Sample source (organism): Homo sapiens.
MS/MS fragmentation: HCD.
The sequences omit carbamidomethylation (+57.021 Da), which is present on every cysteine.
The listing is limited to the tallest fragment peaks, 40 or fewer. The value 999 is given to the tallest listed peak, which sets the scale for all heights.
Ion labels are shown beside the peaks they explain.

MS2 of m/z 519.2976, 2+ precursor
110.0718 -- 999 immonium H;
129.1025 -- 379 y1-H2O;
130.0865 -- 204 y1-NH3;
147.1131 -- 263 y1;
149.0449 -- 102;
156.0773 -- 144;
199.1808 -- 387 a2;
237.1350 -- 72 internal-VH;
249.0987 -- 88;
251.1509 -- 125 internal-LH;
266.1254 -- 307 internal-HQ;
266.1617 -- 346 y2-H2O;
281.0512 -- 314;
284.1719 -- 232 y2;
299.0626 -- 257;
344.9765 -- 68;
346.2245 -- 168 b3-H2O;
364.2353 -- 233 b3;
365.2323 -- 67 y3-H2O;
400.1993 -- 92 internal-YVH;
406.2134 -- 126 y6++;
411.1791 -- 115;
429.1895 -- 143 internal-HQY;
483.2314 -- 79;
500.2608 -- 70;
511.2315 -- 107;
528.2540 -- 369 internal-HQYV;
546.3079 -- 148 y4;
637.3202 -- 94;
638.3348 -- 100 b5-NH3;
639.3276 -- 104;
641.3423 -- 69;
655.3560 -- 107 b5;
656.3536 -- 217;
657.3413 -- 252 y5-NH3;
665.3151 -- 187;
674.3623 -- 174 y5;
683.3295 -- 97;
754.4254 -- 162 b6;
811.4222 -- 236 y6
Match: LLHQYVHK
Conf.: firm, 99%
Modified residues: none
Molecular formula: C49H76N14O11
Precursor mass error: -1.1 ppm
Matched intensity: 73%
Bond coverage: 6 of 7
Source protein: Ras-related protein Rab-7b (RAB7B, Q96AH8)
Species: Homo sapiens
Precursor neutral mass: 1036.581 Da